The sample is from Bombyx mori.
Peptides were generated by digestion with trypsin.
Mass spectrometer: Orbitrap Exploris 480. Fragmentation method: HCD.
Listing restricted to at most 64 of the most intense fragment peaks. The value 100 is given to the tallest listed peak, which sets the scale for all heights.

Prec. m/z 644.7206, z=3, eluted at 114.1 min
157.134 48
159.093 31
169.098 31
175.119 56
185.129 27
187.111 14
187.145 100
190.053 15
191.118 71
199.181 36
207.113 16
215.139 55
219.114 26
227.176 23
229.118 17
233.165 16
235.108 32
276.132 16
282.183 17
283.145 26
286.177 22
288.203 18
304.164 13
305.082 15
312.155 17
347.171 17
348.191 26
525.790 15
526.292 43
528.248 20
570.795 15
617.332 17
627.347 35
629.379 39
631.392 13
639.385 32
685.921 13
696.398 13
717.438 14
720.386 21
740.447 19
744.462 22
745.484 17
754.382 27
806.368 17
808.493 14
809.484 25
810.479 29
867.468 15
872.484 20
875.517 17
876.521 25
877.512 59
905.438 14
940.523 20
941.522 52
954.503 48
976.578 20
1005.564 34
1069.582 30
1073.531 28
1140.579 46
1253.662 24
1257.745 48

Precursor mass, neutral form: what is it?
Neutral mass = 3 × (m/z − 1.00728) = 1931.140 Da.

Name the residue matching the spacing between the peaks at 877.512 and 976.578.
gap=99.066; residue=valine (V); residue mass=99.068

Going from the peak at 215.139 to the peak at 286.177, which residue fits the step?
The observed gap, 71.038, agrees with the residue mass of alanine (A), 71.037.

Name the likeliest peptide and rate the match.
TLAYILPAIVHIINQPR, 0.99

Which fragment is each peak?
y(1) at 175.119; a(2) at 187.145; b(2) at 215.139; LPA internal at 282.183; b(3) at 286.177; LAY internal at 348.191; y(11)^2 at 629.379; PAIVHI internal at 631.392; y(12)^2 at 685.921; y(6) at 740.447; y(7) at 877.512; y(8) at 976.578; y(11) at 1257.745

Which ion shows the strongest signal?
The peak at m/z 187.145 is the ion a(2), which here means the first 2 residues (TL), charge 1+, minus CO.

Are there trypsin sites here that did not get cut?
No missed cleavages.